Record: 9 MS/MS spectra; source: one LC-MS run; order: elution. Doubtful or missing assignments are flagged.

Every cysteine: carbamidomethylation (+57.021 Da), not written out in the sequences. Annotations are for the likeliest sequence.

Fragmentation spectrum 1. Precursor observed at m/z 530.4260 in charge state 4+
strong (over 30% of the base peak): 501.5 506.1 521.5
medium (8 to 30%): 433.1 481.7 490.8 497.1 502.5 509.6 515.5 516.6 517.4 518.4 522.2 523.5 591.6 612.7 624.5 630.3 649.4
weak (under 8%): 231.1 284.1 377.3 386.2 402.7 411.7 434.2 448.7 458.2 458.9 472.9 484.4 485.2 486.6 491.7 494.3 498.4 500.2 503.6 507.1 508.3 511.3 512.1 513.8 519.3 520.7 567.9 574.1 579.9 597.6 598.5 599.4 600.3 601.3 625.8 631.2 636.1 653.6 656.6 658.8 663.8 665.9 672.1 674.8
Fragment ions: y2 = 284.1 | y9²⁺ = 591.6 | y10²⁺ = 649.4 | y15³⁺ = 630.3 | b2 = 231.1 | b15³⁺ = 612.7 | precursor-H3PO4⁴⁺ = 506.1
Ranking:
- DDS[Phospho]HSAEDS[Phospho]EDEKDDHK (about even)
- DDSHS[Phospho]AEDS[Phospho]EDEKDDHK (about even)

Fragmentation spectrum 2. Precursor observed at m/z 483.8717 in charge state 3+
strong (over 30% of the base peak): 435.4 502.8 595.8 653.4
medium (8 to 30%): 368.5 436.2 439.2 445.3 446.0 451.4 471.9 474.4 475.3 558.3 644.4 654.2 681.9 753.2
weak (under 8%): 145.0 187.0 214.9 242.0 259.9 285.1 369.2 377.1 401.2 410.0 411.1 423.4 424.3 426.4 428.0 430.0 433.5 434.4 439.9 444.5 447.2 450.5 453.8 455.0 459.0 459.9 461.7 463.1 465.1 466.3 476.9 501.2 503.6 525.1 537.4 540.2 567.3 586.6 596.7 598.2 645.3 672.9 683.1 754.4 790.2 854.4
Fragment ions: y6²⁺ = 368.5 | y8²⁺ = 502.8 | y9²⁺ = 567.3 | y10²⁺ = 595.8 | y11²⁺ = 653.4 | y12²⁺ = 681.9 | b2 = 145.0 | b3 = 259.9 | b5 = 446.0 | y8-H3PO4²⁺ = 453.8 | y9-H2O²⁺ = 558.3 | y11-H2O²⁺ = 644.4 | precursor-H3PO4³⁺ = 451.4 | b5 M+1 = 447.2
Ranking:
- SGDGEST[Phospho]PVEHVR (highly likely)
- SGDGES[Phospho]TPVEHVR (less likely)
PTMs: phosphorylation on T7
Theoretical neutral mass: 1448.5933 Da
Matched intensity: 39%
Residues whose order the peaks leave open: S6-T7, P8-R13

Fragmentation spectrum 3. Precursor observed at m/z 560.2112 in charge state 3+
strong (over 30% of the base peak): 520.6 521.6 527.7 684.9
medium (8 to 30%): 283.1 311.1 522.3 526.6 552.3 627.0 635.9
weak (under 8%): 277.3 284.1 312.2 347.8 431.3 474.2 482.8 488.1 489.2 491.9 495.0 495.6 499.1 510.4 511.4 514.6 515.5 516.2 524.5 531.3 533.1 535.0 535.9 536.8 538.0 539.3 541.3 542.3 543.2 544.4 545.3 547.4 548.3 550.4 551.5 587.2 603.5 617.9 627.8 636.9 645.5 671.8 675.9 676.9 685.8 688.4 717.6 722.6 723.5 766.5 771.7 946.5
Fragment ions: y12²⁺ = 684.9 | b2 = 311.1 | y12-H3PO4²⁺ = 635.9 | b9-H3PO4²⁺ = 514.6 | a2 = 283.1 | precursor-H3PO4³⁺ = 527.7
Ranking:
- FYYSSGS[Phospho]SS[Phospho]PTHAK (about even)
- FYYSSGSS[Phospho]S[Phospho]PTHAK (less likely)
- FYYSS[Phospho]GSSS[Phospho]PTHAK (less likely)
- FYYSSGS[Phospho]S[Phospho]SPTHAK (less likely)

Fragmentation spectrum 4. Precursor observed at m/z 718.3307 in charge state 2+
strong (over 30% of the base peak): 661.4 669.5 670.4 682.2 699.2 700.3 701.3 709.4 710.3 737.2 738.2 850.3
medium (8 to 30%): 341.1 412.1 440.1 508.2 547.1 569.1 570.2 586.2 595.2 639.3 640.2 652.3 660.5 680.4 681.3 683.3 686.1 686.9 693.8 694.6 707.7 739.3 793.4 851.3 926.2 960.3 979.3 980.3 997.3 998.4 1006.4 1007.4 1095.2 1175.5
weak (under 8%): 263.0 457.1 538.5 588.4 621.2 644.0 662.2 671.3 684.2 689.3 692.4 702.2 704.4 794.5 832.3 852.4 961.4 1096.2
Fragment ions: y6 = 737.2 | y7 = 850.3 | y8 = 979.3 | b4 = 457.1 | b5 = 586.2 | b6 = 699.2 | y6-H3PO4 = 639.3 | y7-H2O = 832.3 | y9-H3PO4 = 980.3 | y10-H2O = 1175.5 | b3-NH3 = 341.1 | b4-NH3 = 440.1 | b5-NH3 = 569.1 | b6-H2O = 681.3 | b6-NH3 = 682.2 | precursor-H3PO4²⁺ = 669.5 | precursor-H2O²⁺ = 709.4 | b5-NH3 M+1 = 570.2 | y6 M+1 = 738.2 | y7 M+1 = 851.3
Ranking:
- QNDVEIPS[Phospho]PTQK (highly likely)
- QNDVEIPSPT[Phospho]QK (less likely)
PTMs: phosphorylation on S8
Theoretical neutral mass: 1434.6392 Da
Matched intensity: 47%
Residues whose order the peaks leave open: Q1-V4, P7-K12

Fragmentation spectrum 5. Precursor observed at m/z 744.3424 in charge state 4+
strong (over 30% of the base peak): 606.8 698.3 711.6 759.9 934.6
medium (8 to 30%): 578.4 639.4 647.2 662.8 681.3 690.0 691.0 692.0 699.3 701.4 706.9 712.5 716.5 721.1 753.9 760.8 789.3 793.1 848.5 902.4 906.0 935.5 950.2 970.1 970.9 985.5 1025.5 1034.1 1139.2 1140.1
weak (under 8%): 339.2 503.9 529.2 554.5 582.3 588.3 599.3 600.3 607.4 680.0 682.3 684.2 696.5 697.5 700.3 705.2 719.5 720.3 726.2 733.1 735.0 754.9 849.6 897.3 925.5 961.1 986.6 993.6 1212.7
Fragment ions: y6 = 696.5 | y10²⁺ = 578.4 | y13²⁺ = 691.0 | y16²⁺ = 848.5 | y17²⁺ = 906.0 | y18²⁺ = 934.6 | y19²⁺ = 970.1 | y19³⁺ = 647.2 | y20²⁺ = 1034.1 | y22²⁺ = 1139.2 | y22³⁺ = 759.9 | b6 = 599.3 | b7 = 698.3 | b6-NH3 = 582.3 | b7-NH3 = 681.3 | b20-H2O²⁺ = 950.2 | y23³⁺ or y24-H3PO4³⁺ = 793.1 | b7-NH3 M+1 = 682.3 | b7 M+1 = 699.3
Ranking:
- QENGAVVPLQAGDGEEGPAPQPHS[Phospho]PPSTK (highly likely)
- QENGAVVPLQAGDGEEGPAPQPHSPPS[Phospho]TK (less likely)
PTMs: phosphorylation on S24
Theoretical neutral mass: 2973.3506 Da
Matched intensity: 47%
Residues whose order the peaks leave open: Q1-V6, P8-L9, G14-E16, G17-A19, P20-H23, S24-K29

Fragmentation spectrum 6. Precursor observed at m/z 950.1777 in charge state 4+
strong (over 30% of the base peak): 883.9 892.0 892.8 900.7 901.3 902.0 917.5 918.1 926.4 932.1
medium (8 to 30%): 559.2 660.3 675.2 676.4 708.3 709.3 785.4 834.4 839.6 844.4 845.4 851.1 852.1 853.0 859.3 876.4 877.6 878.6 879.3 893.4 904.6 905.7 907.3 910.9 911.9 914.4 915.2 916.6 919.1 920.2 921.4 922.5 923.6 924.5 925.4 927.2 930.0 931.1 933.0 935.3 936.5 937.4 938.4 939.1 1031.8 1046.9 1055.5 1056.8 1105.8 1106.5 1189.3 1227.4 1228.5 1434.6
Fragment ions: y5 = 559.2 | y6 = 660.3 | y21²⁺ = 1055.5 | y25²⁺ = 1227.4 | b10 = 859.3 | b20²⁺ = 893.4
Ranking:
- SATPATDGSATPATDGSVTPATDGSIT[Phospho]PATDGSVTPATDR (less likely)
- SATPATDGSATPATDGSVTPATDGSITPATDGS[Phospho]VTPATDR (less likely)
- S[Phospho]ATPATDGSATPATDGSVTPATDGSITPATDGSVTPATDR (less likely)
- SATPATDGSATPATDGSVTPATDGSITPATDGSVT[Phospho]PATDR (less likely)

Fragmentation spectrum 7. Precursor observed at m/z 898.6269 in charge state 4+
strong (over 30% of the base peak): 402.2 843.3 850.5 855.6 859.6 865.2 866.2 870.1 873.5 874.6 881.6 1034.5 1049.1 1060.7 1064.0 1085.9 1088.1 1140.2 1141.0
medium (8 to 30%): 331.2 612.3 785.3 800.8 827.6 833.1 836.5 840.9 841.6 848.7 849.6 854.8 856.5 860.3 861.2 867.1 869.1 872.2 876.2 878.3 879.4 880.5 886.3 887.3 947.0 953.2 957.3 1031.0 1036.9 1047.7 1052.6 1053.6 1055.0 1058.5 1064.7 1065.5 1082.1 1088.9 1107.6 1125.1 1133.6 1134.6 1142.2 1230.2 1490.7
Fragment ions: y3 = 331.2 | y4 = 402.2 | y6 = 612.3 | y10 = 1065.5 | y15²⁺ = 850.5 | y18²⁺ = 1036.9 | y21²⁺ = 1230.2 | b8 = 878.3 | b10 = 1034.5 | b11 = 1133.6 | b17²⁺ = 947.0 | b19²⁺ = 1060.7 | b20²⁺ = 1125.1 | b26²⁺ = 1490.7 | y19-H3PO4²⁺ = 1052.6 | precursor-H3PO4⁴⁺ = 874.6
Ranking:
- YMAENPTAGVVQEEEEDNLEYDS[Phospho]DGNPIAPSK (more likely than not)
- YMAENPTAGVVQEEEEDNLEY[Phospho]DSDGNPIAPSK (less likely)

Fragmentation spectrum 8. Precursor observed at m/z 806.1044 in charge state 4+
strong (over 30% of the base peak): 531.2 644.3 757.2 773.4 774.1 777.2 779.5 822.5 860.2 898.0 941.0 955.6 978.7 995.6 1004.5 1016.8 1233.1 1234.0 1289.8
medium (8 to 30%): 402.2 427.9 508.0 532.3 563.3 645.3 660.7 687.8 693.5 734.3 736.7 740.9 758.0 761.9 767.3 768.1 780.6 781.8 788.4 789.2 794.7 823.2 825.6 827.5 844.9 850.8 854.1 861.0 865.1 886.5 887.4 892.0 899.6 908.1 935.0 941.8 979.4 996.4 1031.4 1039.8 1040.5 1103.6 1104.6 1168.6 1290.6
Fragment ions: y3 = 402.2 | y4 = 531.2 | y5 = 644.3 | y6 = 757.2 | y7 = 886.5 | b15²⁺ = 899.6 | b17²⁺ = 1004.5 | b20²⁺ = 1168.6 | b20³⁺ = 779.5 | b21²⁺ = 1233.1 | b21³⁺ = 822.5 | b22²⁺ = 1289.8 | b22³⁺ = 860.2 | b23³⁺ = 898.0 | b24³⁺ = 941.0 | b25³⁺ = 978.7 | b26³⁺ = 1016.8 | b17-H3PO4²⁺ = 955.6 | b17-H2O²⁺ = 995.6 | precursor-H3PO4⁴⁺ = 781.8 | y4 M+1 = 532.3 | y5 M+1 = 645.3 | y6 M+1 = 758.0 | y7 M+1 = 887.4
Ranking:
- SVVNS[Phospho]PHHSTQS[Phospho]DTCPLAQEEILEINR (less likely)
- SVVNS[Phospho]PHHS[Phospho]TQSDTCPLAQEEILEINR (less likely)
- SVVNS[Phospho]PHHSTQSDT[Phospho]CPLAQEEILEINR (less likely)
- S[Phospho]VVNS[Phospho]PHHSTQSDTCPLAQEEILEINR (less likely)

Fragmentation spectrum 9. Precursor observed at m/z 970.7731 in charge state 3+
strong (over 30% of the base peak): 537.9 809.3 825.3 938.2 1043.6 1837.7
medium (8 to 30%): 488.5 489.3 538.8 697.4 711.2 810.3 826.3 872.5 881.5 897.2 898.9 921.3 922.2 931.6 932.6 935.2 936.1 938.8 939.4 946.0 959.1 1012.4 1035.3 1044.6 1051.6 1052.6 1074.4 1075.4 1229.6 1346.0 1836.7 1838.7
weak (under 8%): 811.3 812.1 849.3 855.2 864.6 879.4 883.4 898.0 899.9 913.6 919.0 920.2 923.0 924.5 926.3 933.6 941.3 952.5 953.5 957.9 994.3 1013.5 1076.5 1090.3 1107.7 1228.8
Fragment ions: y7 = 809.3 | y10 = 1074.4 | y10²⁺ = 537.9 | y16²⁺ = 881.5 | y17²⁺ = 938.8 | y19²⁺ = 1043.6 | y20²⁺ = 1107.7 | y22²⁺ = 1228.8 | b6 = 697.4 | b7 = 825.3 | b8 = 922.2 | b9 = 1035.3 | b15²⁺ = 855.2 | b16 = 1836.7 | b16²⁺ = 919.0 | b19²⁺ = 1051.6 | y7-H3PO4 = 711.2 | y9-H3PO4 = 879.4 | y16-H2O²⁺ = 872.5 | y18-H3PO4²⁺ = 946.0 | precursor-H3PO4³⁺ = 938.2 | y7 M+1 = 810.3 | b7 M+1 = 826.3 | b8 M+1 = 923.0 | y10 M+1 = 1075.4 | b16 M+1 = 1837.7
Ranking:
- DPLEEIQPLNDLDESQPPAPGS[Phospho]PESR (more likely than not)
- DPLEEIQPLNDLDESQPPAPGSPES[Phospho]R (less likely)

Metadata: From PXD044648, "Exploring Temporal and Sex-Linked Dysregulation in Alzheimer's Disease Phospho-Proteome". Species sampled: Mus musculus. Experimental condition: material: hippocampus; time: 9 months of age; extract: TiO2-enriched phosphopeptides. The digest was prepared with trypsin. Recorded with CID fragmentation (instrument: LTQ Orbitrap Elite). Fragment tolerance: 0.5 m/z.